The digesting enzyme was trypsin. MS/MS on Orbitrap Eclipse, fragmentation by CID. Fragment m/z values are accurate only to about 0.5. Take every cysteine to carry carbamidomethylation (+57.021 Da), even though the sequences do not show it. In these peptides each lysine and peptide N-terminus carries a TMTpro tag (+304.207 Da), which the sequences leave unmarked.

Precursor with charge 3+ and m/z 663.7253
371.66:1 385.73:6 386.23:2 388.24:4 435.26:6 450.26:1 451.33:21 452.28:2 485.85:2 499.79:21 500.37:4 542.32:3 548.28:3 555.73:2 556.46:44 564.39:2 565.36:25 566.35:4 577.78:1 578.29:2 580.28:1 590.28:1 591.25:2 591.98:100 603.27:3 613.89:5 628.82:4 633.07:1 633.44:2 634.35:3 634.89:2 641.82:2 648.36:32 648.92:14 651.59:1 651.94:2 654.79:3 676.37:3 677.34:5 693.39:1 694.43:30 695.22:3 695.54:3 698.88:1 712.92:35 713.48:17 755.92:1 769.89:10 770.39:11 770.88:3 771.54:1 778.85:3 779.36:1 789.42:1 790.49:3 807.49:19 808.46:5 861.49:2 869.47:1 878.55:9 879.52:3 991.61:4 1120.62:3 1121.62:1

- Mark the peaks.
  451.33 y(1)+ | 565.36 y(2)+ | 694.43 y(3)+ | 807.49 y(4)+ | 878.55 y(5)+ | 991.61 y(6)+ | 1120.62 y(7)+ | 385.73 b(5)++ | 869.47 b(6)+ | 435.26 b(6)++ | 499.79 b(7)++ | 556.46 b(8)++ | 591.98 b(9)++ | 648.36 b(10)++ | 712.92 b(11)++ | 769.89 b(12)++ | 676.37 y(3)-H2O+ | 677.34 y(3)-NH3+ | 790.49 y(4)-NH3+ | 452.28 y(1)+ isotope | 566.35 y(2)+ isotope | 808.46 y(4)+ isotope | 879.52 y(5)+ isotope | 1121.62 y(7)+ isotope

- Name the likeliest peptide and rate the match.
  LSAGHVELAIENK (confident)

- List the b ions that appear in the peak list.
  b5, b6, b7, b8, b9, b10, b11 and b12.